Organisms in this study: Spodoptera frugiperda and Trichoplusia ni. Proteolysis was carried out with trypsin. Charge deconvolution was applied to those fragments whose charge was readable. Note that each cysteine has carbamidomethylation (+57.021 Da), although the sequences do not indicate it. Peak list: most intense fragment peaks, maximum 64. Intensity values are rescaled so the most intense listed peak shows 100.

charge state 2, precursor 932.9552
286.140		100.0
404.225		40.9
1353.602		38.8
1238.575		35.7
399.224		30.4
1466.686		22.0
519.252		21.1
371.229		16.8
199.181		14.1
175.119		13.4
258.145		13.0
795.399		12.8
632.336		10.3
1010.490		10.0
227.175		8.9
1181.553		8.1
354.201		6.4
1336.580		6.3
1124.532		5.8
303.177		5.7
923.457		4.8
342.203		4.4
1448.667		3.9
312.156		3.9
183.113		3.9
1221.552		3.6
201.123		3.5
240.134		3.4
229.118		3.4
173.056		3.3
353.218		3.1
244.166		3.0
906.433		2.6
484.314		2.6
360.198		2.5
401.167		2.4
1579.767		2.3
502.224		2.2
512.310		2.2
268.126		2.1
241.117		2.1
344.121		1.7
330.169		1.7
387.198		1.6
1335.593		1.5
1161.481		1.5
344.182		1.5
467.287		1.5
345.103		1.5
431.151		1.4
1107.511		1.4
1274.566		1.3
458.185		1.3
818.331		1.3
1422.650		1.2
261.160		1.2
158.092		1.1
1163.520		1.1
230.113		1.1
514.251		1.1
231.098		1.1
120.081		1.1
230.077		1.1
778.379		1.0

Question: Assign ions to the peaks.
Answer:
  158.092 y1-NH3
  173.056 b2
  175.119 y1
  199.181 internal II-CO
  201.123 internal DI-CO
  227.175 internal II
  229.118 internal DI
  230.077 internal DGG
  230.113 internal TQ
  258.145 a3
  268.126 b3-H2O
  286.140 b3
  303.177 y2
  312.156 internal IDT-H2O
  330.169 internal IDT
  342.203 internal DII
  344.121 internal DGGN
  371.229 a4
  387.198 y3-NH3
  399.224 b4
  404.225 y3
  484.314 a5
  502.224 y4-NH3
  512.310 b5
  519.252 y4
  632.336 y5
  778.379 y6-NH3
  795.399 y6
  906.433 y7-NH3
  923.457 y7
  1010.490 y8
  1107.511 y9-NH3
  1124.532 y9
  1181.553 y10
  1221.552 y11-NH3
  1238.575 y11
  1335.593 y12-H2O
  1336.580 y12-NH3
  1353.602 y12
  1448.667 y13-H2O
  1466.686 y13
  1579.767 y14

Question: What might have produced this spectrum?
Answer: GDIIIDGGNSQYIDTQR
Confidence: confident
Runners-up: none in contention

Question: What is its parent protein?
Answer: 6-phosphogluconate dehydrogenase, decarboxylating (LOC118264560, A0A9R0CXX4, Spodoptera frugiperda), residues 97 to 113 (other genes whose proteins hold it: 1).

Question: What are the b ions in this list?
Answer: b2, b3, b4 and b5.

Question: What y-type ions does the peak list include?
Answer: y1, y2, y3, y4, y5, y6, y7, y8, y9, y10, y11, y12, y13 and y14.

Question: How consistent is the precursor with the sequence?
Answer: Computed m/z 932.9554, giving -0.2 ppm error.